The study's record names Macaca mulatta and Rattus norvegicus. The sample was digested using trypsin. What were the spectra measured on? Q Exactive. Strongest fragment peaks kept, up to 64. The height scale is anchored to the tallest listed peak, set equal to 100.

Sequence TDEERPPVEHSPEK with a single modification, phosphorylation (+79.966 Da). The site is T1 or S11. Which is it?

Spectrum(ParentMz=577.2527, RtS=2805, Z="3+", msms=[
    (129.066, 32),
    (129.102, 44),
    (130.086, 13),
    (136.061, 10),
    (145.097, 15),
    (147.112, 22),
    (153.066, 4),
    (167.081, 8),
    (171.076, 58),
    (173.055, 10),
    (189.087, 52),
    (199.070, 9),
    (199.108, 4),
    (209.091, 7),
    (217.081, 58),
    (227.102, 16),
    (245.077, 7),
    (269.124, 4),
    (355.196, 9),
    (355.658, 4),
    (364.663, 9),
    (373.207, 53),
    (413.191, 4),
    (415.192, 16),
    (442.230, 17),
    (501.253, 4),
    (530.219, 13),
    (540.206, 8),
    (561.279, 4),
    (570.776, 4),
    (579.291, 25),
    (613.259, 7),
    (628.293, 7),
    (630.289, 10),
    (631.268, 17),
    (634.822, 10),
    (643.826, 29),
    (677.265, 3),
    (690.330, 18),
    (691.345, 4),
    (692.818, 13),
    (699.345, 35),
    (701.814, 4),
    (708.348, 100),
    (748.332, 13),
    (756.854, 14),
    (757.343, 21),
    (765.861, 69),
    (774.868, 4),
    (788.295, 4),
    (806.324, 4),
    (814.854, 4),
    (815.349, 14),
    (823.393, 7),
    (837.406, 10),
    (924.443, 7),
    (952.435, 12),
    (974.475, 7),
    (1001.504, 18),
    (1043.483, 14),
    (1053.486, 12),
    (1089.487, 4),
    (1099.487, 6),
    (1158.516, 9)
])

The modified residue is S11: TDEERPPVEHS(+79.97)PEK. The ion evidence from b2 at 217.081, b5 at 631.268 and y12++ at 757.343 matches a modified S11 and not a modification on T1.

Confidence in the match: secure
What each peak is:
* 147.112 = y1
* 373.207 = y3
* 540.206 = y4
* 677.265 = y5
* 1099.487 = y9
* 628.293 = y10++
* 692.818 = y11++
* 757.343 = y12++
* 814.854 = y13++
* 217.081 = b2
* 631.268 = b5
* 364.663 = b6++
* 413.191 = b7++
* 924.443 = b8
* 1053.486 = b9
* 129.102 = y1-H2O
* 130.086 = y1-NH3
* 355.196 = y3-H2O
* 442.230 = y4-H3PO4
* 579.291 = y5-H3PO4
* 788.295 = y6-H2O
* 1001.504 = y9-H3PO4
* 501.253 = y9-H3PO4++
* 643.826 = y11-H3PO4++
* 708.348 = y12-H3PO4++
* 748.332 = y12-H2O++
* 765.861 = y13-H3PO4++
* 199.070 = b2-H2O
* 613.259 = b5-H2O
* 355.658 = b6-H2O++
* 630.289 = b11-H3PO4++
* 189.087 = a2
* 199.108 = internal-PE-CO
* 209.091 = internal-PE-H2O
* 227.102 = internal-PE
* 245.077 = internal-DE
* 415.192 = internal-EER
* 530.219 = internal-DEER